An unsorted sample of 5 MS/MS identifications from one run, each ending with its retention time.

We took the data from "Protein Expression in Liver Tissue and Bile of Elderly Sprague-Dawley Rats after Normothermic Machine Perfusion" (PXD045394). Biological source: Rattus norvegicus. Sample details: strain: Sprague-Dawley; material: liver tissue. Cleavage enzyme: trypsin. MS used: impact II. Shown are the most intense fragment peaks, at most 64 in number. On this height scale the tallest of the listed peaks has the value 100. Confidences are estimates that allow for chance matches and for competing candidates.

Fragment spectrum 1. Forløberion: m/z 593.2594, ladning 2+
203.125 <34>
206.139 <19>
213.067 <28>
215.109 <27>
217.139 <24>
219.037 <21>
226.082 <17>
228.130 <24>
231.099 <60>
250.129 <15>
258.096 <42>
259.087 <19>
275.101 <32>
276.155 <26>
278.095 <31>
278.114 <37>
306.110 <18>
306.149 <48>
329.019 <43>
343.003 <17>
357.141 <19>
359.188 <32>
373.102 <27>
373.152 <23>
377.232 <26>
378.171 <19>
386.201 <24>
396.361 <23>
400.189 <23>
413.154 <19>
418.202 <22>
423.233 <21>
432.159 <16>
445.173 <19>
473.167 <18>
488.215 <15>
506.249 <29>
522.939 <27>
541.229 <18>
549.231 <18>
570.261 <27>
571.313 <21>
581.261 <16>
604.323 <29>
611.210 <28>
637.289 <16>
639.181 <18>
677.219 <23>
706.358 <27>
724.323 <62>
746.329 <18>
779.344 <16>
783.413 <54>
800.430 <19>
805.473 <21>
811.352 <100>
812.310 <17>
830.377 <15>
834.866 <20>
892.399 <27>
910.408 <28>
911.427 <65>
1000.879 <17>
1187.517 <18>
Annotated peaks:
mz,ion
276.155,y2 +EK
506.249,y4 +TE
637.289,y5 +M
724.323,y6 +S
811.352,y7 +S
910.408,y8 +V
549.231,b6
892.399,y8-18
Sequence: GSMVSSMTEEK
Posterior probability: 0.99
Other contenders: none close
Retention time: 26.8 min

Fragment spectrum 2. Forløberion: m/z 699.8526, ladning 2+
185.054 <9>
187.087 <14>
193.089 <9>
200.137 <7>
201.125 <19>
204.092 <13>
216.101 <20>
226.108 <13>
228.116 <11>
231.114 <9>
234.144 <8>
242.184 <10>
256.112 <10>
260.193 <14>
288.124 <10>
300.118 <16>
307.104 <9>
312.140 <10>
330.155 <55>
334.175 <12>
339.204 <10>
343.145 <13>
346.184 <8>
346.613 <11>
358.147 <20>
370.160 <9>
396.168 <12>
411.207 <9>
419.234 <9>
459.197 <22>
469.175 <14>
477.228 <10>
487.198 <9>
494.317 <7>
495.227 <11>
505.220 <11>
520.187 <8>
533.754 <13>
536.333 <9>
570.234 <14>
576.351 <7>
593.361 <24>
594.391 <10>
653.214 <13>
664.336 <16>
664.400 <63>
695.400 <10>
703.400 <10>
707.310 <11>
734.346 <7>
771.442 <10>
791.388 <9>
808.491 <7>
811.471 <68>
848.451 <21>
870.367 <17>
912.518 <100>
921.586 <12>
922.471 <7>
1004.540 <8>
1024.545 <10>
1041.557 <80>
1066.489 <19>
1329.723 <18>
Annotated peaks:
mz,ion
260.193,y2 +LK
593.361,y5 +GYL
664.400,y6 +A
811.471,y7 +F
912.518,y8 +T
1041.557,y9 +E
358.147,b4
487.198,b5 +E
242.184,y2-18
1024.545,y9-17
469.175,b5-18
570.234,b6-18
330.155,a4
459.197,a5
334.175,int. GYL
Sequence: GGGWETFAGYLLK
Posterior probability: 0.99
Other contenders: none close
Retention time: 86.5 min

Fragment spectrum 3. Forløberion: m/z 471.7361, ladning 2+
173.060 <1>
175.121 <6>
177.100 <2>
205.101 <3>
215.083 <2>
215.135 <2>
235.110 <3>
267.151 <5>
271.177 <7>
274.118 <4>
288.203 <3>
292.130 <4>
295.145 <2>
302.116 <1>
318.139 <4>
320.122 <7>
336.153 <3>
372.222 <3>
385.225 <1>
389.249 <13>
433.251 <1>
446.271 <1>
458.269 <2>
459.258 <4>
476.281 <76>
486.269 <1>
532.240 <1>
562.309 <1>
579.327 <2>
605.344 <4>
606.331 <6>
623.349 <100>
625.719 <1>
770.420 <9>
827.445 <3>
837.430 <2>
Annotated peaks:
mz,ion
175.121,y1 +R
288.203,y2 +I
389.249,y3 +T
476.281,y4 +S
623.349,y5 +F
770.420,y6 +F
827.445,y7 +G
320.122,b3 +DGF
271.177,y2-17
372.222,y3-17
458.269,y4-18
459.258,y4-17
605.344,y5-18
606.331,y5-17
302.116,b3-18
292.130,a3
267.151,int. FF-28
295.145,int. FF
336.153,int. FST
Sequence: DGFFSTIR
Posterior probability: 0.99
Other contenders: none close
Retention time: 56.8 min

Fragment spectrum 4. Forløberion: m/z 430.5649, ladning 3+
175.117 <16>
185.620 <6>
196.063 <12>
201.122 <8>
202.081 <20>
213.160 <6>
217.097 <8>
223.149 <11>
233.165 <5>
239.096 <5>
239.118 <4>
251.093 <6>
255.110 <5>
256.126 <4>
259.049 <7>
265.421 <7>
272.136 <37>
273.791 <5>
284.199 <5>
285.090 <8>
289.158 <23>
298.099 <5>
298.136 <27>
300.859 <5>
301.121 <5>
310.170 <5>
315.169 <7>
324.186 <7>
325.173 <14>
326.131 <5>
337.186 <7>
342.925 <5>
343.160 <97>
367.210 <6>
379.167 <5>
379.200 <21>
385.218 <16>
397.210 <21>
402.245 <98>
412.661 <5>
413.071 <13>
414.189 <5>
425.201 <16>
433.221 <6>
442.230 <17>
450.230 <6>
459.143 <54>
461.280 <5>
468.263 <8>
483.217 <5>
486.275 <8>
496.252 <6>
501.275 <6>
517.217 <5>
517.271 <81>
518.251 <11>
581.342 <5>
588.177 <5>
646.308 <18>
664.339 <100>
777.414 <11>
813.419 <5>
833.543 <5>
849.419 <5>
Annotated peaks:
mz,ion
175.117,y1 +R
289.158,y2 +N
402.245,y3 +I
517.271,y4 +D
664.339,y5 +F
777.414,y6 +I
343.160,b3 +DNL
442.230,b4 +V
272.136,y2-17
385.218,y3-17
326.131,b3-17
425.201,b4-17
202.081,a2
315.169,a3
213.160,int. LV
Sequence: DNLVAIFDINR
Posterior probability: 0.99
Other contenders: none close
Retention time: 81.0 min

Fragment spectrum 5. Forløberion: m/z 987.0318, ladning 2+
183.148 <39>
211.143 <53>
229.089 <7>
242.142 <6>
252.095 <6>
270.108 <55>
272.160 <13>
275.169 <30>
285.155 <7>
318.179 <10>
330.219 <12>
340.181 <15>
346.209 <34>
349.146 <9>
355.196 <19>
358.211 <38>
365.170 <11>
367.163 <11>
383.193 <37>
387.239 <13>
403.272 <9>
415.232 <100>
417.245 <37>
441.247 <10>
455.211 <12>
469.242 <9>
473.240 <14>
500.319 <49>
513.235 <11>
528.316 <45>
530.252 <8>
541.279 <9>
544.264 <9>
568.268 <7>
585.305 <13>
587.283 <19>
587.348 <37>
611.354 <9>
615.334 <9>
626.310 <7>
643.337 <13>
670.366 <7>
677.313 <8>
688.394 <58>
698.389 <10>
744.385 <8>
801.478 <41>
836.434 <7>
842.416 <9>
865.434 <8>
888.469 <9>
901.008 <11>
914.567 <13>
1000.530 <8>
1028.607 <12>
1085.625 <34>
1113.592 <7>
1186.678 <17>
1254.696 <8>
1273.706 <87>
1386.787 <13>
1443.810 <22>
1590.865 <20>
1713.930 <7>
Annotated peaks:
mz,ion
275.169,y3 +GAK
346.209,y4 +A
417.245,y5 +A
587.348,y7 +GL
688.394,y8 +T
801.478,y9 +I
914.567,y10 +I
1028.607,y11 +N
1085.625,y12 +G
1186.678,y13 +T
1273.706,y14 +S
1386.787,y15 +I
1443.810,y16 +G
1590.865,y17 +F
901.008,y19^2 +PL
270.108,b2 +[+43.0058]-EP
383.193,b3 +L
530.252,b4 +F
587.283,b5 +G
252.095,b2-18
355.196,a3
183.148,int. PL-28
211.143,int. PL
272.160,int. ITG
285.155,int. GNI
318.179,int. LFG
358.211,int. PLF
415.232,int. PLFG
528.316,int. PLFGI
Sequence: [+43.0058]-EPLFGISTGNIITGLAAGAK
Posterior probability: 0.90
Other contenders: none close
Retention time: 100.9 min